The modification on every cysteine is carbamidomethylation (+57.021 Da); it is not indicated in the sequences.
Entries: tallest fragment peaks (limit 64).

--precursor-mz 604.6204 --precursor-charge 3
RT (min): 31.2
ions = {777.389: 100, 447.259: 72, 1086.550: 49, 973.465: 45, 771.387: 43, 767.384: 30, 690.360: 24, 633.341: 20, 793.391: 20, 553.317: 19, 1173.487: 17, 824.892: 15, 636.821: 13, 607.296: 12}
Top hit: YDFDGKLAMSMTAHPK - 90%
Monoisotopic mass: 1810.8382 Da
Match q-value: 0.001
Observed mass: 1810.839 Da
Annotated peaks:
- y(5), 553.317
- y(7), 771.387
- y(9), 973.465
- y(10), 1086.550
- y(14)^2+, 767.384
- y(15)^2+, 824.892

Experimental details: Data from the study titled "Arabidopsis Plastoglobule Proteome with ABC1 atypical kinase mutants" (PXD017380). Source organism: Arabidopsis thaliana. Sample conditions: strain: Col-0; time: 2.5 weeks growth; medium: soil, 16 hour photoperiod. Protease used: trypsin. The experiment used Q Exactive as its mass spectrometer.